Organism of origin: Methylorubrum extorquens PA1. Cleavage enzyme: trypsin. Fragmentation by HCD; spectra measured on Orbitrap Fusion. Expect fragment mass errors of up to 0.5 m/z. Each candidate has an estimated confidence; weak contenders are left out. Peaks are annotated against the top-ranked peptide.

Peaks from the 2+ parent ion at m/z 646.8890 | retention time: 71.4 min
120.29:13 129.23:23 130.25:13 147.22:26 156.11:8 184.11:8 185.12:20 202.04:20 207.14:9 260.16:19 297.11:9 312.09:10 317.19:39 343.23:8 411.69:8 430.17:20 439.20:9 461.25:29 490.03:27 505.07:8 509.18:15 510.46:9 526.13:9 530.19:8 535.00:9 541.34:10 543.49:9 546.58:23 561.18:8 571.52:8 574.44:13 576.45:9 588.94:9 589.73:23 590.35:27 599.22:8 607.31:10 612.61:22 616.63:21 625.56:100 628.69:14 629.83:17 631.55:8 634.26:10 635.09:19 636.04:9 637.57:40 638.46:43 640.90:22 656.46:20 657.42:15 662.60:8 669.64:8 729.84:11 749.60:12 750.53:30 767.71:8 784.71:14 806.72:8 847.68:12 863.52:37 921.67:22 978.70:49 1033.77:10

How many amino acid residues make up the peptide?
It contains 12 residues.

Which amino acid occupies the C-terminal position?
That is lysine (K).

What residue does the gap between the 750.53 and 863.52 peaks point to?
For a gap of 112.99, the match is leucine or isoleucine (L/I), with residue mass 113.08.

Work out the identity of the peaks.
129.23: y1-H2O+, 147.22: y1+, 184.11: b2-H2O+, 202.04: b2+, 260.16: y2+, 297.11: b3-H2O+, 317.19: y3+, 430.17: y4+, 490.03: y9++, 509.18: b5+, 543.49: y5+, 546.58: y10++, 656.46: y6+, 750.53: b7+, 784.71: y7+, 863.52: b8+, 921.67: y8+, 978.70: y9+, 1033.77: b10+

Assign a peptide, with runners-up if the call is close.
  [Carbamyl]-ASLGHQLILGLK	strong, 85%

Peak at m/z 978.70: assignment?
Ion y9+ is the peak at m/z 978.70: the last 9 residues (GHQLILGLK), charge 1+.

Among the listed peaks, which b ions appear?
b2, b5, b7, b8 and b10.

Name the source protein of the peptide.
DUF2147 domain-containing protein (KEC54_18765, A0AAX3WAI9), residues 102 to 113 (not unique: other genes encoding it, 2).